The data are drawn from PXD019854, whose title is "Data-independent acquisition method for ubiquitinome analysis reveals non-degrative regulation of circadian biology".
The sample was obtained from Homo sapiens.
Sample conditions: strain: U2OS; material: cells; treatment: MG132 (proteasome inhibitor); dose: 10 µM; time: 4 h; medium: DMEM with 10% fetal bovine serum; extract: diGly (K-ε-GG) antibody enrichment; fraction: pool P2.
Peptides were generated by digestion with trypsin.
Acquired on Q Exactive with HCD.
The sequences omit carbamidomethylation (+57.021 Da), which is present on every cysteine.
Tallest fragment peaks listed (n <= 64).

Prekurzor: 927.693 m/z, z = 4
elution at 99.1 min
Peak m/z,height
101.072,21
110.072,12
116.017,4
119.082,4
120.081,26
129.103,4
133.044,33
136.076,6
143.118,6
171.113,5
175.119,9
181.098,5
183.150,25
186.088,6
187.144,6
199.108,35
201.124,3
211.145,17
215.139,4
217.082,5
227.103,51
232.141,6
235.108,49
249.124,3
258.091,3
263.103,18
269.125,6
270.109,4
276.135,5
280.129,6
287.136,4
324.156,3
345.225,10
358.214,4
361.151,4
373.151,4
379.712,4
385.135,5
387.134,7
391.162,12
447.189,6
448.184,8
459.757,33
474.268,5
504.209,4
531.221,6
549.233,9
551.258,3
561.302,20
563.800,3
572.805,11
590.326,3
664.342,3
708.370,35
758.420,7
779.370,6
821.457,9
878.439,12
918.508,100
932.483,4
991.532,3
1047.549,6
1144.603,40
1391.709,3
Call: DFQGTPTFTYK(+114.04)AAHIFFTDTCPEPLFSELGR
Est. probability: 0.90
Modified residues: a diglycine remnant of ubiquitin on K11; Chemical formula: C170H243N41O51S; Theoretical neutral mass: 3706.7402 Da; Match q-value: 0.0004; Protein match: Syntaxin-binding protein 2 (STXBP2, Q15833); Protein positions: 90-120; Species: Homo sapiens; Neutral mass: 3706.743 Da
Annotated peaks: 101.072 (imm(Q)), 110.072 (imm(H)), 120.081 (imm(F)), 133.044 (imm(C(cam))), 136.076 (imm(Y)), 143.118 (int(LG-CO)), 171.113 (int(LG)), 175.119 (y1), 181.098 (int(TP-H2O)), 183.150 (int(PL-CO)), 186.088 (int(QG)), 199.108 (int(TP)), 211.145 (int(PL)), 217.082 (int(TD)), 227.103 (int(PE)), 232.141 (y2), 235.108 (a2), 249.124 (int(TF)), 258.091 (int(CP)), 263.103 (b2), 269.125 (int(QGT-H2O)), 276.135 (int(FQ)), 287.136 (int(QGT)), 324.156 (int(PEP)), 345.225 (y3), 358.214 (int(PLF)), 373.151 (b3-H2O), 387.134 (int(CPE)), 391.162 (b3), 448.184 (b4), 459.757 (y8++), 474.268 (y4), 531.221 (b5-H2O), 549.233 (b5), 561.302 (y5), 563.800 (y10-H2O++), 572.805 (y10++), 708.370 (y6), 821.457 (y7), 918.508 (y8), 1047.549 (y9), 1144.603 (y10)